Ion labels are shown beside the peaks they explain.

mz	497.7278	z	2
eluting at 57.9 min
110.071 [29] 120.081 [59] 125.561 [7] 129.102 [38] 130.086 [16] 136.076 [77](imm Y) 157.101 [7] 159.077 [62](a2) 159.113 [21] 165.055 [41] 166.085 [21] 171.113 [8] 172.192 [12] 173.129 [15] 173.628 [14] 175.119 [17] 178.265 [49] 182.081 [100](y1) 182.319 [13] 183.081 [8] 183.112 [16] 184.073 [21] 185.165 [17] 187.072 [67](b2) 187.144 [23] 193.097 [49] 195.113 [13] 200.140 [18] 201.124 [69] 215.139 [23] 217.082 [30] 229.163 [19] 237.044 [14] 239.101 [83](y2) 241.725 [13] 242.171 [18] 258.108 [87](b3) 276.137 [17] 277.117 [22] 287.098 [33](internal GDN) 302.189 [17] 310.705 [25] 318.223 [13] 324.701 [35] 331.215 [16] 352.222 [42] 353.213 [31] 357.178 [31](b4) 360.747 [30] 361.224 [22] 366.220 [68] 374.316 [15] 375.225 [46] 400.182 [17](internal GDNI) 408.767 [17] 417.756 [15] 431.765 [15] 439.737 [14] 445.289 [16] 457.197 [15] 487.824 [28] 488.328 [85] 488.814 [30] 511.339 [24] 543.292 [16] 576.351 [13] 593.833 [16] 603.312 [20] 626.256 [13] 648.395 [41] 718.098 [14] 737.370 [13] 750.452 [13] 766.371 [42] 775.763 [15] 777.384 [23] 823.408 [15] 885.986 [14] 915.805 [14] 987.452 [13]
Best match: DAAVGDNIGY (prob. 98%)
Modifications: none | Calculated mass: 993.4403 Da | Intensity explained: 25% | Bond coverage: 5 of 9 | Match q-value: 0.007 | Protein's organism: Homo sapiens

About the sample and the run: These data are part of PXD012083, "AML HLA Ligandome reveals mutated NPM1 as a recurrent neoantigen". Sample source (organism): Homo sapiens. Sample conditions: clinical group: acute myeloid leukemia; extract: HLA-bound peptides (immunoprecipitation). Peptides analyzed as is, no protease digest. Acquired with HCD fragmentation.